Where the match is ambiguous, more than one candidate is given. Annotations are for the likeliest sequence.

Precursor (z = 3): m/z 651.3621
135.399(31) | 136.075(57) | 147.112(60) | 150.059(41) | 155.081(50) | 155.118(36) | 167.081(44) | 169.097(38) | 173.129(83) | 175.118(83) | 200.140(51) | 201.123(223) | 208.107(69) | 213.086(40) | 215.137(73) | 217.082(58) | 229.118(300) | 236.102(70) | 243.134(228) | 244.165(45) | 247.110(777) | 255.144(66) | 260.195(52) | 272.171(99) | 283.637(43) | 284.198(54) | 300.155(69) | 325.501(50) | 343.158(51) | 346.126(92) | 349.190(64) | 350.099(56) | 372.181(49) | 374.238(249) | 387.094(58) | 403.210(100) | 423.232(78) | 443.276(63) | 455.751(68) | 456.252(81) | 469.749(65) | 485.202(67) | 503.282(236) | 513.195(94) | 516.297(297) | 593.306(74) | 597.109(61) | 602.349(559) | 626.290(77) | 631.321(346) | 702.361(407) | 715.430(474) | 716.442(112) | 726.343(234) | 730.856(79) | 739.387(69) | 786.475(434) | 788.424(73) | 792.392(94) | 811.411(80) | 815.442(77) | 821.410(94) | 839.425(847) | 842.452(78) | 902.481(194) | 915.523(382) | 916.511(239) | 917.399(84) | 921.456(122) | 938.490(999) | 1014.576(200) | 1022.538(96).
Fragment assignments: y(1) +K = 147.112, y(2) +L = 260.195, y(3) +N = 374.238, y(4) +E = 503.282, y(5) +V = 602.349, y(6) +I = 715.430, y(7) +A = 786.475, y(8) +E = 915.523, y(9) +V = 1014.576, b(4) = 423.232, b(7) +STD = 726.343, b(8) +L = 839.425, b(9) +V = 938.490, b(9)^2 = 469.749, b(2)-H2O = 169.097, b(6)-H2O = 593.306, b(8)-H2O = 821.410, DL-CO internal = 201.123, TD internal = 217.082, DL internal = 229.118, AIV internal = 284.198, VEA internal = 300.155, VEN internal = 343.158
Putative peptide: SVVHSTDLVVEAIVENLK
Chance of being right: 99%
Alternative assignments: -
Elemental formula: C86H146N22O29; Intensity explained: 52%; Bond coverage: 12 of 17; Neutral mass: 1951.064 Da; Stretches of unproven order: S1-H4, S5-D7

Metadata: The material is from Homo sapiens. The sample: strain: K562; treatment: none (nuclear proteome); extract: nuclear extract, FASP digest; method: label-free, SAX fractionation; fraction: SAX pH 3. Fragmentation method: HCD.